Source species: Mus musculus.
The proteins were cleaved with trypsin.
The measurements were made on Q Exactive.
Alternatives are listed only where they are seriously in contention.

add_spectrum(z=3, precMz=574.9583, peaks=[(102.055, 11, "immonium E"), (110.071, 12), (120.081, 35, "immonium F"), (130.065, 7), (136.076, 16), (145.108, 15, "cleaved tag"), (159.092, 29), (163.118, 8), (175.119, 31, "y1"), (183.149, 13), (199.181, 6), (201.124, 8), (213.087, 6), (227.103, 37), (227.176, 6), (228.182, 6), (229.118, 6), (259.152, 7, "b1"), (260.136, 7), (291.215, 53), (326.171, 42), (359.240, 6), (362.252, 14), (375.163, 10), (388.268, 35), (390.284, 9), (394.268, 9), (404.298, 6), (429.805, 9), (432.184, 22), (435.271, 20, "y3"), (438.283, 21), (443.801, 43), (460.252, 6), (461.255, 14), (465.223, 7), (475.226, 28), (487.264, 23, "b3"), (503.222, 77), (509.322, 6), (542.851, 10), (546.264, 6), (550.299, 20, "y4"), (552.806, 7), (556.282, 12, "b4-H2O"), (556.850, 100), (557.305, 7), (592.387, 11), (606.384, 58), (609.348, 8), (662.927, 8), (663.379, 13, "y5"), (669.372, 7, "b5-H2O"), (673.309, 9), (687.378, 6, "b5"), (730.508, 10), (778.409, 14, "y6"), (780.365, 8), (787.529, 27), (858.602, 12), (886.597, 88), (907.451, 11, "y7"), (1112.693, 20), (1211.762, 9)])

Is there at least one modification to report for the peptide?
Yes, this peptide carries an iTRAQ 4-plex tag on the N-terminus.

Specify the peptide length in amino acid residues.
Its length is 13 residues.

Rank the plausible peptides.
[+144.1021]-NLDSLEEDLDFLR [very high, 99%]

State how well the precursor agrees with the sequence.
The deviation from the calculated m/z of 574.9604 is -3.7 ppm.

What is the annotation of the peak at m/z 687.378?
m/z 687.378 is due to b5, that is, the first 5 residues (NLDSL), charge 1+.

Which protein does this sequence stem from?
Prefoldin subunit 3 (Vbp1, P61759), residues 153 to 165.

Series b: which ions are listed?
b1, b3 and b5.